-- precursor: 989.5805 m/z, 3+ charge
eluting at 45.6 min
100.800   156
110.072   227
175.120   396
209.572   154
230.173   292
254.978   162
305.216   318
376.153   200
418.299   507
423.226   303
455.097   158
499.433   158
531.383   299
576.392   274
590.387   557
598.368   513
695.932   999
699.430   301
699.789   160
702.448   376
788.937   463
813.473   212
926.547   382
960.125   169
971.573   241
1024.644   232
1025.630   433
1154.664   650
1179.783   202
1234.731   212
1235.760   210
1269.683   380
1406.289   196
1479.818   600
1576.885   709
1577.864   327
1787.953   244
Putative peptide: [TMTpro]-LLSK[TMTpro]EPNPPIDEVINTPGVVAR
Confidence: almost certain
Alternatives: none found
Modifications: a TMTpro tag on the N-terminus and a TMTpro tag on K4
Molecular formula: C121[13C]14H226N30[15N]4O39
Calculated monoisotopic mass: 2965.7098 Da
Protein match: Importin subunit alpha-5 (Kpna1, Q60960)
Location: 109-130
Residues whose order the peaks leave open: S3-E5, P6-N7, P9-I10, N15-T16, P17-A21
Matched peaks: y1 at 175.120, intact tag at 305.216, b1 at 418.299, int PPID at 423.226, b2 at 531.383, b5 2+ at 590.387, y6 at 598.368, b7 2+ at 695.932, y15 2+ at 788.937, y8 at 813.473, y9 at 926.547, b12 2+ at 971.573, y10 at 1025.630, y11 at 1154.664, y12 at 1269.683, y14 at 1479.818, y15 at 1576.885, y17 at 1787.953

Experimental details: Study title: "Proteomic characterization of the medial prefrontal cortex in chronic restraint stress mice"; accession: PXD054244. The sample under study is from Mus musculus. Experimental condition: material: medial prefrontal cortex. The proteins were cleaved with trypsin. Data acquired on Orbitrap Fusion Lumos.